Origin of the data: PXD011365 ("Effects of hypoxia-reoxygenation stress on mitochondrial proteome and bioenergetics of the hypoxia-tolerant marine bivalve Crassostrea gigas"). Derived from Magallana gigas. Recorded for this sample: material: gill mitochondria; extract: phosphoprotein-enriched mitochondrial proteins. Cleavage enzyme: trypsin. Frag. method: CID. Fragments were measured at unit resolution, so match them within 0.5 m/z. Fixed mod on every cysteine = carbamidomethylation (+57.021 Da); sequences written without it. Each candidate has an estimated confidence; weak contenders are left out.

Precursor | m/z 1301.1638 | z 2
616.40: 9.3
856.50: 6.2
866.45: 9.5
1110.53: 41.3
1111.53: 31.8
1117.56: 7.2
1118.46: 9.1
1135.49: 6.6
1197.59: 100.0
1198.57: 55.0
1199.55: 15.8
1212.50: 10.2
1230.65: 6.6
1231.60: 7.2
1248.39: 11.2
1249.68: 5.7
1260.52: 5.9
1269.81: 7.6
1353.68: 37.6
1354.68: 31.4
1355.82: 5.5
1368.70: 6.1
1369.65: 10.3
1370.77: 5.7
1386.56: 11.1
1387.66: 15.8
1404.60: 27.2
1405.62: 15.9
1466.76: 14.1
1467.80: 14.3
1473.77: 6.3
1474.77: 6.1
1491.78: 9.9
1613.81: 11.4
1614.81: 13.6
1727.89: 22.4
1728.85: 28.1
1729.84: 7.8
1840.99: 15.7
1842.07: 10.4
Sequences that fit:
#1 VGSSESTLLNM(ox)LGVSPFSYGLAVEK (0.90)
Modifications: oxidation on M11; Chemical formula: C115H185N27O39S; Calculated monoisotopic mass: 2600.3044 Da; Mass error: +3.3 ppm; Neutral mass: 2600.313 Da
Fragment annotation:
ion	m/z
y(11)	1197.59
y(11) 13C	1198.57
y(10)	1110.53
y(13)	1353.68
y(10) 13C	1111.53
y(13) 13C	1354.68
y(16) 13C	1728.85
b(14)	1404.60
y(16)	1727.89
b(14) 13C	1405.62
b(14)-NH3	1387.66
y(17)	1840.99
y(14) 13C	1467.80
y(14)	1466.76
y(15) 13C	1614.81
y(15)	1613.81
b(14)-H2O	1386.56
y(17) 13C	1842.07
b(15)	1491.78
y(8)	866.45
y(6)	616.40
b(11)-NH3	1118.46
b(11)-H2O	1117.56
b(12)-NH3	1231.60
b(11)	1135.49
b(12)-H2O	1230.65
b(15)-H2O	1473.77
b(9)-H2O	856.50